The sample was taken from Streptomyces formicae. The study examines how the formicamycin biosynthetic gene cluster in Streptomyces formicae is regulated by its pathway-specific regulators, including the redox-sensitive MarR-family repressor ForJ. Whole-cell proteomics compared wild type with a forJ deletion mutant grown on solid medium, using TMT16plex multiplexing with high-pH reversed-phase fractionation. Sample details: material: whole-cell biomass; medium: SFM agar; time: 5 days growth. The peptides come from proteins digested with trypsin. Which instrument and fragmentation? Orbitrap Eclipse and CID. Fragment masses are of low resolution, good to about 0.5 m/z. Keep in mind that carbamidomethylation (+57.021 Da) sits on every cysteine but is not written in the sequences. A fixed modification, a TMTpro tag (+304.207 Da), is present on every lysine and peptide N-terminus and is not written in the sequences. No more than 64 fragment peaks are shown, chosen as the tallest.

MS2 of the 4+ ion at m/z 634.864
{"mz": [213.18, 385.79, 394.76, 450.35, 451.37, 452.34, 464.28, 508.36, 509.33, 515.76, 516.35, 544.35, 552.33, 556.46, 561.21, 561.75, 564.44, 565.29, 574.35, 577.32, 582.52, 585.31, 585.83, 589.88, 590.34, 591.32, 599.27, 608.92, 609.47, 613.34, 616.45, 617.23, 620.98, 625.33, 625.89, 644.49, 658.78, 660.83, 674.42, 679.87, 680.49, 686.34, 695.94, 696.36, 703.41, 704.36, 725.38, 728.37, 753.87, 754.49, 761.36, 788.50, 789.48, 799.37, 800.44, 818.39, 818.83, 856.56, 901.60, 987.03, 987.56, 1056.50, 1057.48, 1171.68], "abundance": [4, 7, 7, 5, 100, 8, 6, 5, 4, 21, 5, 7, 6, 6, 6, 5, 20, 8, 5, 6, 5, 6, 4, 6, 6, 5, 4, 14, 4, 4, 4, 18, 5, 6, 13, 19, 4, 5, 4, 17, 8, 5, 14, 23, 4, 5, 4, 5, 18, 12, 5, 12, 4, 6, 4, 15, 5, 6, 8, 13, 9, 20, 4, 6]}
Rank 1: IGVTLIEGEAADELADALK [high]
Modifications: only the fixed ones
Calculated mass: 2535.4293 Da
Matched intensity: 49%
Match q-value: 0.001
Organism: Streptomyces formicae
Neutral mass: 2535.427 Da
Termini: one end was not made by the enzyme
What each peak is: y1 = 451.37, y1 isotope = 452.34, b7^2+ = 515.76, b3-18 = 556.46, y2 = 564.44, y2 isotope = 565.29, b3 = 574.35, b9^2+ = 608.92, y9^2+ = 625.33, b10^2+ = 644.49, b11^2+ = 679.87, y11^2+ = 725.38, y12^2+ = 753.87, b5 = 788.50, b5 isotope = 789.48, y13^2+ = 818.39, b6 = 901.60, b17^2+ = 987.03